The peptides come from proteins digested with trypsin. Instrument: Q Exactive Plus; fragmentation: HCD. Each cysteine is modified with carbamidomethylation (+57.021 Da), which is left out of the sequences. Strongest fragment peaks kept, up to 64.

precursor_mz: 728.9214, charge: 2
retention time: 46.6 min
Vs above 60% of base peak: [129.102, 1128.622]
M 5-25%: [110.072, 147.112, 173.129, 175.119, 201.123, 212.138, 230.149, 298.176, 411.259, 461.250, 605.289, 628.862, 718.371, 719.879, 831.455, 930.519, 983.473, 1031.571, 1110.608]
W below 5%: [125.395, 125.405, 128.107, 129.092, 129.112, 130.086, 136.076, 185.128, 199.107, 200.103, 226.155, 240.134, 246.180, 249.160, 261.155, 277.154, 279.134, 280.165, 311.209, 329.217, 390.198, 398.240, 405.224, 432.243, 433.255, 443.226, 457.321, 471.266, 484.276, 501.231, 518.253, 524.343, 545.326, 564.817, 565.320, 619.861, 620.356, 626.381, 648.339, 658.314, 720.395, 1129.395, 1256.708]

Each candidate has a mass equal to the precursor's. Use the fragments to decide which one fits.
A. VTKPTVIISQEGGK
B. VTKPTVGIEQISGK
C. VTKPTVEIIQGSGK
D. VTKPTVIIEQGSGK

Which one? A, VTKPTVIISQEGGK. Count the b and y ions that match: 16 for A, 11 for B, 11 for C and 13 for D.

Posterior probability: 99%
Fragment matches:
129.10: y1-H2O
1128.62: y11
230.15: int. TK
605.29: y6
831.46: y8
628.86: y12 2+
718.37: y7
1031.57: y10
201.12: b2
411.26: int. PTVI
298.18: int. PTV
173.13: a2
930.52: y9
1110.61: y11-H2O
212.14: int. TK-H2O
147.11: y1
280.17: int. PTV-H2O
261.16: y3
565.32: y11 2+ isotope
564.82: y11 2+
226.16: int. KP
130.09: y1-NH3
311.21: b3-H2O
390.20: y4
518.25: y5
524.34: int. PTVII
199.11: int. PT
329.22: b3
1256.71: y12
626.38: b6
619.86: y12-H2O 2+
501.23: y5-NH3